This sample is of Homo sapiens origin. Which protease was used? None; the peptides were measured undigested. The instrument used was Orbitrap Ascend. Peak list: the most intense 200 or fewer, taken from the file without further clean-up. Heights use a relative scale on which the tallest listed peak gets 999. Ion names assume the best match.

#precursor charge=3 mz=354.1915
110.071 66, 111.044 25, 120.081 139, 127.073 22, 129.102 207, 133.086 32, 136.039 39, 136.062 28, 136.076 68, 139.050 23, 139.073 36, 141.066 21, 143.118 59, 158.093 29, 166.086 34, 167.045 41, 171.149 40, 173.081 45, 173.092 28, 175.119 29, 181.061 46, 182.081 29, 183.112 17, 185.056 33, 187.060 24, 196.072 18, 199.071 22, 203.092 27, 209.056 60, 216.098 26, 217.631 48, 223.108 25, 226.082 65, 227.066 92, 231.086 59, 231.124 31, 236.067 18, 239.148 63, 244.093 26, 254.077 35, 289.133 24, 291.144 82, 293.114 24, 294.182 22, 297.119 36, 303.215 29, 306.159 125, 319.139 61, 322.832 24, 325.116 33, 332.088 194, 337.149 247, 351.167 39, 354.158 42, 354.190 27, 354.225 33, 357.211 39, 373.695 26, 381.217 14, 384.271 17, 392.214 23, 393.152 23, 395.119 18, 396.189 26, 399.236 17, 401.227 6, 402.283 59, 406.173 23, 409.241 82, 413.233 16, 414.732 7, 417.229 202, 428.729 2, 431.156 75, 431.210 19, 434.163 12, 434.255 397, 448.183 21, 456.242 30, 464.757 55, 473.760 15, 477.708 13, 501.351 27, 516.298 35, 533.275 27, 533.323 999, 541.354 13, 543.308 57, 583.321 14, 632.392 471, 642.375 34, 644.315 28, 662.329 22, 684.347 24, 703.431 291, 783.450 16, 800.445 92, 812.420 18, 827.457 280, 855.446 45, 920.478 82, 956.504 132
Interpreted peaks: 306.159 [y2+], 434.255 [y3+], 217.631 [y3++], 533.323 [y4+], 632.392 [y5+], 703.431 [y6+], 409.241 [y7++], 473.760 [y8++], 244.093 [b2+], 289.133 [y2-NH3+], 417.229 [y3-NH3+], 516.298 [y4-NH3+], 800.445 [y7-NH3+], 464.757 [y8-H2O++], 226.082 [b2-H2O+], 227.066 [b2-NH3+], 216.098 [a2+], 354.190 [p+++], 384.271 [int. VKR]
Proposed peptide: NENAVVKRM (0.99)
Modified residues: none
Error: +3.0 ppm
Bond coverage: 7 of 8
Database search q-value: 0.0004
Taxon: Homo sapiens
Measured neutral mass: 1059.553 Da
Order not fixed by the main ion series: R8-M9